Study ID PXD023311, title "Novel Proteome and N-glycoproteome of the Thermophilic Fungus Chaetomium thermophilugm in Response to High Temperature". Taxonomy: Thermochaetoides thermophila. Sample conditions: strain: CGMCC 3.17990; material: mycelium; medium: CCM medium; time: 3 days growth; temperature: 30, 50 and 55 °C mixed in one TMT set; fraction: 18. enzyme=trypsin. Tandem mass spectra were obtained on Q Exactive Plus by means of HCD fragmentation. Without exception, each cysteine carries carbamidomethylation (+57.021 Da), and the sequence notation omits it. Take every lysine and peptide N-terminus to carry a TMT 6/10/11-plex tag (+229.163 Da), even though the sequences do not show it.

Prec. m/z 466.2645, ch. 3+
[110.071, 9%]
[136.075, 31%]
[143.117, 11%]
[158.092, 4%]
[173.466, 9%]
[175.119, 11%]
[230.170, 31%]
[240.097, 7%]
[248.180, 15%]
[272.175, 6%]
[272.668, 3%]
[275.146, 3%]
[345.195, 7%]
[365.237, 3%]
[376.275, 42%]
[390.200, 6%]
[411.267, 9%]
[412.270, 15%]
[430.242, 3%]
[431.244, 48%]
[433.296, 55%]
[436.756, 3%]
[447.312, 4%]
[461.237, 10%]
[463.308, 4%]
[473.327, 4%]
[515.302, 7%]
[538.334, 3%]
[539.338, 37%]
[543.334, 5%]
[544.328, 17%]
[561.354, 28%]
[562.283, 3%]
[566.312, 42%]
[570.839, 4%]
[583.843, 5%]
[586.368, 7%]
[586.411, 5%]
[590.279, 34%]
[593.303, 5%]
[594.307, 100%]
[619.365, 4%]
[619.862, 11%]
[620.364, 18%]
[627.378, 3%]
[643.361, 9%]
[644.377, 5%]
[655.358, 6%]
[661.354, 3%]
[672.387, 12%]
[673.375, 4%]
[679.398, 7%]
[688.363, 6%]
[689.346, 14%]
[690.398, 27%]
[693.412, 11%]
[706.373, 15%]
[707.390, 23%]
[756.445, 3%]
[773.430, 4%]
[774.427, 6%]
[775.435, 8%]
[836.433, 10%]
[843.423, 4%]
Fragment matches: 594.307 [b3], 433.296 [y2], 431.244 [b2], 566.312 [a3], 376.275 [y1], 136.075 [Y immonium], 230.170 [cleaved tag], 561.354 [y3], 690.398 [y4], 707.390 [b4], 544.328 [y3-NH3], 672.387 [y4-H2O], 836.433 [b5], 679.398 [a4], 673.375 [y4-NH3], 272.668 [y3-NH3++]
Peptide: SNYIEQGK
Confidence in the match: 99%
Mods: only the fixed ones; Molecular formula: C56[13C]8H103N13[15N]2O19; Precursor error: -3.4 ppm; Share of listed intensity explained: 55%; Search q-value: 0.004; Protein: 3-hydroxyacyl-CoA dehydrogenase-like protein (CTHT_0034930, G0S6H4); Location: 375-382; Measured neutral mass: 1395.772 Da